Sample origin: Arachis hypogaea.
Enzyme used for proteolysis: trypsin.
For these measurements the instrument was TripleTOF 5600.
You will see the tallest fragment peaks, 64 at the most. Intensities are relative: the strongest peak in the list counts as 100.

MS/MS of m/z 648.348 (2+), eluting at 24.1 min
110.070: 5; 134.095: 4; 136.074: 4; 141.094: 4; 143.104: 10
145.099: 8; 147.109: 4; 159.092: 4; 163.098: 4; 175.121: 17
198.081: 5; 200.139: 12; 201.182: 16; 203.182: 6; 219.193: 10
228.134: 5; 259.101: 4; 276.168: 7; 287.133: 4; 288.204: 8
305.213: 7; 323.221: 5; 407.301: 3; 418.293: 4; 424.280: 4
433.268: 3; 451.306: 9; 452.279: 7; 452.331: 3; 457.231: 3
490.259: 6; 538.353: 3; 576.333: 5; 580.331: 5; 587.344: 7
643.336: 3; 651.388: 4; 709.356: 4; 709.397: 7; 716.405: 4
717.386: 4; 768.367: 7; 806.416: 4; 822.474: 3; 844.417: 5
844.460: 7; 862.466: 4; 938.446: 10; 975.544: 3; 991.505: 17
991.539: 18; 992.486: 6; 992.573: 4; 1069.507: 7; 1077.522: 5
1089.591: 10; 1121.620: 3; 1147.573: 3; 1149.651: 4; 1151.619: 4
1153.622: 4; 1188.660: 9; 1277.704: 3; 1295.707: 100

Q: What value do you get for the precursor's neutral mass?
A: Applying (m/z − 1.00728) × 2 yields 1294.681 Da.

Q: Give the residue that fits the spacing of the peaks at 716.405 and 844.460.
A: The spacing comes out at 128.055. That corresponds to glutamine (Q), residue mass 128.059.

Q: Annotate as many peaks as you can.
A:
y1	175.121
cleaved tag	305.213
b1	452.279
y5	587.344
b3	709.397
y7	844.460
b2	580.331
y2-NH3	287.133
b6	992.573
a1	424.280
y6	716.405
b5-NH3	862.466
b7	1121.620
b6-NH3	975.544
y4-NH3	457.231
b4	822.474

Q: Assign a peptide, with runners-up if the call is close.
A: [+304.2054]-FQEIGLER, probability 0.99

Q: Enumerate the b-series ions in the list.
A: b1, b2, b3, b4, b6 and b7.

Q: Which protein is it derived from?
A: Sucrose synthase (Ahy_B03g065216, A0A445A116), residues 228 to 235; it is shared, with other genes numbering 3.

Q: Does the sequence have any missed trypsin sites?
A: No site was missed.

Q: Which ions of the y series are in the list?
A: y1, y5, y6 and y7.